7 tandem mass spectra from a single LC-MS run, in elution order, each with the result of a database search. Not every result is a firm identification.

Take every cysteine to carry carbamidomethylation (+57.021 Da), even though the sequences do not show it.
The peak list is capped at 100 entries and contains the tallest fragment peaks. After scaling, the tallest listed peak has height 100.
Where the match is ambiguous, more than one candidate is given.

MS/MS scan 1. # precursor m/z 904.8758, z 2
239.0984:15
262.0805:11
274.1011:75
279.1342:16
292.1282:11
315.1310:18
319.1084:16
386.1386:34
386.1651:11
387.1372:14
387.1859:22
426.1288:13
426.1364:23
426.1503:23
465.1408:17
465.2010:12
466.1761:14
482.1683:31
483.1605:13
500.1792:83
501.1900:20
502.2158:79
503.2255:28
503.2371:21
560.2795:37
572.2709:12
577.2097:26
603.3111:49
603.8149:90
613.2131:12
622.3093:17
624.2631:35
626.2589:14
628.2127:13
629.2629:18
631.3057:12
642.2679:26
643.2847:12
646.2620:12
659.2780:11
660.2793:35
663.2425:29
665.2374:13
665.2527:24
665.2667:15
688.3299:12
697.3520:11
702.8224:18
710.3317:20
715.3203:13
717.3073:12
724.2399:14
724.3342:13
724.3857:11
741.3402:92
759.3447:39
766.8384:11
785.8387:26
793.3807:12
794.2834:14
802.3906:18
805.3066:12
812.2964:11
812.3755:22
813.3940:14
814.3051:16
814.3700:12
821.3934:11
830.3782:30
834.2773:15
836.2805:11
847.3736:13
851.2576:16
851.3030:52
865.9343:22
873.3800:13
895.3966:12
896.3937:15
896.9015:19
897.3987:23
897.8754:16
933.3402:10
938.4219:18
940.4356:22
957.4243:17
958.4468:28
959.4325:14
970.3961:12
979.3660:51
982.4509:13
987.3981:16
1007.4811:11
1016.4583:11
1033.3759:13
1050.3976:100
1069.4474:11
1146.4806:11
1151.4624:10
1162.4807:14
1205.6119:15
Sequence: SGEIDGTVAQGMYNM[Oxidation]GY
Est. probability: 0.99
Chemical formula: C75H113N19O29S2
Peak assignments: 1050.3976 = y9, 741.3402 = b8-H2O, 500.1792 = y4, 502.2158 = b5, 274.1011 = b3, 851.3030 = y7, 979.3660 = y8, 759.3447 = b8, 660.2793 = b7, 386.1386 = y3, 482.1683 = y4-H2O, 830.3782 = b9, 663.2425 = y5, 958.4468 = b10, 642.2679 = b7-H2O, 387.1859 = b4, 940.4356 = b10-H2O, 812.3755 = b9-H2O, 802.3906 = a9, 319.1084 = internal NM[Oxidation]G, 834.2773 = y7-NH3, 239.0984 = y2, 466.1761 = internal GMYN, 794.2834 = y6, 1033.3759 = y9-NH3, 483.1605 = y4-NH3

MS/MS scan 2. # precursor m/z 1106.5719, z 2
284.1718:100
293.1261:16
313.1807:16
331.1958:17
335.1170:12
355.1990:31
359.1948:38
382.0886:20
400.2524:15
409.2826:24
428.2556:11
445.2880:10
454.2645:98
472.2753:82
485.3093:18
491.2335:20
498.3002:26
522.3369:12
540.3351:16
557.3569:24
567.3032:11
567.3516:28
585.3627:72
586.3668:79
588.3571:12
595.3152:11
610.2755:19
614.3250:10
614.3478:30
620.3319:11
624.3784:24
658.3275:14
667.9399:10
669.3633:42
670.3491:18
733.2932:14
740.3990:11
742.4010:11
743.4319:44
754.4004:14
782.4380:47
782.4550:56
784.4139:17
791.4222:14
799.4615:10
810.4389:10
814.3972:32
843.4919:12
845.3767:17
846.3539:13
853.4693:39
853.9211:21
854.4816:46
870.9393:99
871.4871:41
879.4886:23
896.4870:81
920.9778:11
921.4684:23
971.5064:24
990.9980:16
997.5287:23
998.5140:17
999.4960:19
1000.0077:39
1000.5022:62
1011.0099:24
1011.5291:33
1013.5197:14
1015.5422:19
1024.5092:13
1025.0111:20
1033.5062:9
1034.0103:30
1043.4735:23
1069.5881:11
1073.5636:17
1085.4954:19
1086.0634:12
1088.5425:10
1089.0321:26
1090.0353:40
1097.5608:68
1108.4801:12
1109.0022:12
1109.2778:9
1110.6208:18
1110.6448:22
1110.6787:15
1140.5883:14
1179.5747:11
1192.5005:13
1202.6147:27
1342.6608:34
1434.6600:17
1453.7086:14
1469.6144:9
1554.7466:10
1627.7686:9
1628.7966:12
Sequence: LTGTVIGTQGSWN[Deamidated]NIGNTIHK
Est. probability: 0.80
Other candidates: LTGTVIGTQGSWNN[Deamidated]IGNTIHK, probability 0.15
The site of the modification is ambiguous.
Peak assignments (first sequence): 284.1718 = y2, 870.9393 = y16++, 454.2645 = b5-H2O, 472.2753 = b5, 896.4870 = y8, 585.3627 = b6, 1097.5608 = precursor-H2O++, 782.4550 = y7, 743.4319 = b8, 669.3633 = y6, 871.4871 = b9, 853.4693 = b9-H2O, 359.1948 = internal TGTV, 1011.5291 = y9, 814.3972 = y15++, 355.1990 = b4-H2O, 567.3516 = b6-H2O, 498.3002 = y4, 624.3784 = b7-H2O, 997.5287 = b11-H2O, 1025.0111 = b20-NH3++, 999.4960 = y19++, 1015.5422 = b11, 998.5140 = b11-NH3, 990.9980 = y19-NH3++, 1024.5092 = b20-H2O++, 843.4919 = a9, 595.3152 = y5-NH3, 1179.5747 = y10-H2O, 1627.7686 = y15, 1033.5062 = b20++

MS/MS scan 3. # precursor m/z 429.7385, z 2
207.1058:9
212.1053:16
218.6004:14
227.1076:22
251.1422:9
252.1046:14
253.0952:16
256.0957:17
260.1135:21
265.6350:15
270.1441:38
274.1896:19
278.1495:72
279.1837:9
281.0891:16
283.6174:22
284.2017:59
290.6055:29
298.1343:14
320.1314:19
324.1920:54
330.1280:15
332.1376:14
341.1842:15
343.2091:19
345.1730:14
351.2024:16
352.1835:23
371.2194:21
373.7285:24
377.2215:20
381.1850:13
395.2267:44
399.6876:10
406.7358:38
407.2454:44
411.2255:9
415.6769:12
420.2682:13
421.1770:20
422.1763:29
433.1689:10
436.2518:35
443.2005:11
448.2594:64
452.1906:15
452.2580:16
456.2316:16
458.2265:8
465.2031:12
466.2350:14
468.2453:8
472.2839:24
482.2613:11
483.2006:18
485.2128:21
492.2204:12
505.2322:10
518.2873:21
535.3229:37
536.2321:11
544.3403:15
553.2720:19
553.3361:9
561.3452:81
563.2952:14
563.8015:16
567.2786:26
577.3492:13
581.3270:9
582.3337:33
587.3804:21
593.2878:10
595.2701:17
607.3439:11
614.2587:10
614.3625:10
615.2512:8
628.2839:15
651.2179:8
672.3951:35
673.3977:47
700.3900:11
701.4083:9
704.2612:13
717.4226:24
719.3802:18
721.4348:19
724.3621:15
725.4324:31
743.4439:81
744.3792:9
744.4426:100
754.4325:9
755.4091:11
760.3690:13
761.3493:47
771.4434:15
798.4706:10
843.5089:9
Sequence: DS[Dehydrated]LLAVMK
Est. probability: 0.80
Other candidates: D[Dehydrated]SLLAVMK, probability 0.05
The site of the modification is ambiguous.
Peak assignments (first sequence): 743.4439 = y7, 561.3452 = y5, 278.1495 = y2, 448.2594 = y4, 270.1441 = a3, 725.4324 = y7-H2O, 377.2215 = y3, 298.1343 = b3, 482.2613 = b5, 581.3270 = b6, 411.2255 = b4, 553.3361 = a6

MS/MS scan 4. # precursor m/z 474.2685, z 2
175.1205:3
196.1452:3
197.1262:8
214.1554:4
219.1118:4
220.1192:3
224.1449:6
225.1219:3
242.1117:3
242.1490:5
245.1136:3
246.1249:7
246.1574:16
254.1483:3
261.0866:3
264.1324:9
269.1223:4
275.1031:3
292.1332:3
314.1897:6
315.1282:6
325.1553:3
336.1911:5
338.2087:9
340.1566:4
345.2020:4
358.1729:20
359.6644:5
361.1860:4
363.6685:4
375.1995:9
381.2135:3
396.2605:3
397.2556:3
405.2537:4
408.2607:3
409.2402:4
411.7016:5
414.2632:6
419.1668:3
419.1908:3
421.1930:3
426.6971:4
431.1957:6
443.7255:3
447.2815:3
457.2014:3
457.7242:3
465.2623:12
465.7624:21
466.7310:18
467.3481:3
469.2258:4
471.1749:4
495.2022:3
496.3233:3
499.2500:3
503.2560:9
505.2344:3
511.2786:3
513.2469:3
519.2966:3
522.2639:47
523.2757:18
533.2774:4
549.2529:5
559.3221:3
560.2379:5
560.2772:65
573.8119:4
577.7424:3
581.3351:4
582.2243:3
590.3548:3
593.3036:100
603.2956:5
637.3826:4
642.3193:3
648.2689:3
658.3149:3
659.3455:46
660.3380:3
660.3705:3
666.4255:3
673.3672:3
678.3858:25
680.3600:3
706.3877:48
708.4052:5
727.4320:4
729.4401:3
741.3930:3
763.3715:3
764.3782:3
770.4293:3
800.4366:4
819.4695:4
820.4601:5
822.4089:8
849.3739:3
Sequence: QLLAFAER
Est. probability: 0.99
Chemical formula: C43H70N12O12
Peak assignments: 593.3036 = y5, 706.3877 = y6, 522.2639 = y4, 465.7624 = precursor-NH3++, 358.1729 = y3-NH3, 465.2623 = precursor-H2O++, 375.1995 = y3, 338.2087 = b3-NH3, 242.1490 = b2, 409.2402 = b4-NH3, 819.4695 = y7, 214.1554 = a2, 225.1219 = b2-NH3, 408.2607 = b4-H2O, 505.2344 = y4-NH3, 175.1205 = y1, 419.1908 = internal AFAE

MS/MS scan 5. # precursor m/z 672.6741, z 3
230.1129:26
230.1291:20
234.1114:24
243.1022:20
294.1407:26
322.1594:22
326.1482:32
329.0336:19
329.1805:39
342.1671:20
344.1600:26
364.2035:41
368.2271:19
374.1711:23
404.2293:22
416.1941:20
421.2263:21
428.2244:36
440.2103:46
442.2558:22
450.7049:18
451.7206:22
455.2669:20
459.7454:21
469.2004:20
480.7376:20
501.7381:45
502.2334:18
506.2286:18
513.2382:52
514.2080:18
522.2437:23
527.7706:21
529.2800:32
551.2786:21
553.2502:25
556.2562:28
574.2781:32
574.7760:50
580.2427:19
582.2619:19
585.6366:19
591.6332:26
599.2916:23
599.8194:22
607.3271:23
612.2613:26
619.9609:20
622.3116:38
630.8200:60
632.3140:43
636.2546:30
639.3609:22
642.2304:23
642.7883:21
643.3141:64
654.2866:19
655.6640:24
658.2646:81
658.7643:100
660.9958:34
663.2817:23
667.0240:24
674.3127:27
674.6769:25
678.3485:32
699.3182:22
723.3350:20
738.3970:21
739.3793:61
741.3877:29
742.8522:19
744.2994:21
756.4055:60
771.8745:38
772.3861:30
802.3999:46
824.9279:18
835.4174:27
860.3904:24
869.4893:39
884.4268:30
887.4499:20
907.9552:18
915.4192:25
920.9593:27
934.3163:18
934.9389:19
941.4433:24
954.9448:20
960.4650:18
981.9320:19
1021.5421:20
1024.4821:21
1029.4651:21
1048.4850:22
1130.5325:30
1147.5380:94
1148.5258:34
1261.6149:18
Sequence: no confident match

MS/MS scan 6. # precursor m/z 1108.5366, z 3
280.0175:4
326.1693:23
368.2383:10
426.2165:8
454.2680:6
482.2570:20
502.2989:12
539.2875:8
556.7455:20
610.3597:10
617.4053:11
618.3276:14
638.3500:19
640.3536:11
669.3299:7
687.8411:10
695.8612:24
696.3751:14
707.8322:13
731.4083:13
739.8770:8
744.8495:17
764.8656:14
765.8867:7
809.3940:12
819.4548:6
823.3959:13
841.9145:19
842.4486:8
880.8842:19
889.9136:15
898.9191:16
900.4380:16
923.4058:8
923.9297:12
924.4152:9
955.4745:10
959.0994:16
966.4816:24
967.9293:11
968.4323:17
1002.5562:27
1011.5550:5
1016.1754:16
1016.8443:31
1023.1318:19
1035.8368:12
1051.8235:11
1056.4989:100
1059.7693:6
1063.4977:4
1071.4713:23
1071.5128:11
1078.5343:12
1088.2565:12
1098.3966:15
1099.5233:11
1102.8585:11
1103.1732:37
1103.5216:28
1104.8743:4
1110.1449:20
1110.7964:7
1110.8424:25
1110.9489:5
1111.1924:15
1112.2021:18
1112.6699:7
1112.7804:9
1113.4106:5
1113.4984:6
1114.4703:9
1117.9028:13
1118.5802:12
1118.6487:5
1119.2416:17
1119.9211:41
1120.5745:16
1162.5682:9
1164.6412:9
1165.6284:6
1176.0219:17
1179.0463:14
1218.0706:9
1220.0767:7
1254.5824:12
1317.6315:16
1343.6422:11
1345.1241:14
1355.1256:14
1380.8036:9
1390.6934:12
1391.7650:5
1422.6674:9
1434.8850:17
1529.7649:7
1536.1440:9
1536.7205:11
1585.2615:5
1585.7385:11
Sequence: GVPIDGVGFQCHFINGM[Oxidation]SPEYLASIDQN[Deamidated]IK
Est. probability: 0.15
Other candidates: GVPIDGVGFQCHFINGM[Oxidation]SPEYLASIDQ[Deamidated]NIK, probability 0.10; GVPIDGVGFQCHFIN[Deamidated]GM[Oxidation]SPEYLASIDQNIK, probability 0.05
The site of the modification is ambiguous.
Peak assignments (first sequence): 1002.5562 = y9, 1071.4713 = b20-NH3++, 482.2570 = b5, 638.3500 = b7, 841.9145 = y15++, 898.9191 = y16++, 889.9136 = y16-H2O++, 696.3751 = y12++, 1345.1241 = b25-NH3++, 707.8322 = b13++, 731.4083 = y6, 1102.8585 = precursor-NH3+++, 1343.6422 = y23++, 955.4745 = y17++, 610.3597 = a7, 687.8411 = y12-NH3++, 1218.0706 = b22++, 842.4486 = b9, 739.8770 = y13++, 539.2875 = b6, 923.4058 = b17++, 1113.4984 = b11-NH3, 1165.6284 = y10, 454.2680 = a5

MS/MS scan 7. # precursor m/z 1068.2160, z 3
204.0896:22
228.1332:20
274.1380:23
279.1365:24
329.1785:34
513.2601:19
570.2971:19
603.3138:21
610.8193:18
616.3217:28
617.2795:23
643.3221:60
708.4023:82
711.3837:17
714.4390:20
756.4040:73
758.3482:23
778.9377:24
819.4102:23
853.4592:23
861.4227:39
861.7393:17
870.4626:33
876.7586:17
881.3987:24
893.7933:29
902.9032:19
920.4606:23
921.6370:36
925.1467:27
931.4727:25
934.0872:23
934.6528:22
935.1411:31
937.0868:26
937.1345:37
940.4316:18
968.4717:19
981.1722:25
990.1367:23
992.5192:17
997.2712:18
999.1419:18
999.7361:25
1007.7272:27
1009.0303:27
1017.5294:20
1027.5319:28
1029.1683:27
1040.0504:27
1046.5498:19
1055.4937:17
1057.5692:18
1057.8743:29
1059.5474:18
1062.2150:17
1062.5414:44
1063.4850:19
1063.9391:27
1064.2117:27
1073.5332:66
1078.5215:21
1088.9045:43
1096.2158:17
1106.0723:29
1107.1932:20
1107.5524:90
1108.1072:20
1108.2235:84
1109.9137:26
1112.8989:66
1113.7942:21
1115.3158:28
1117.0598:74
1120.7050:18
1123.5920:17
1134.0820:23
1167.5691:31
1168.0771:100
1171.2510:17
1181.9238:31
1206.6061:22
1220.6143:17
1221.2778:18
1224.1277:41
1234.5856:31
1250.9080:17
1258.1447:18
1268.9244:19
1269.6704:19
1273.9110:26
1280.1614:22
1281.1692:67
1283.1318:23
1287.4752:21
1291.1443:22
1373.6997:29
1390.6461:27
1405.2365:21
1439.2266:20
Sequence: unassigned

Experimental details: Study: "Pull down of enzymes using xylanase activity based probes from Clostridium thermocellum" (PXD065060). Origin (species): Acetivibrio thermocellus DSM 2360. Sample details: strain: DSM 2360; material: secretome; medium: MTC medium with cellobiose. The proteins had been digested by trypsin. Acquired on timsTOF HT.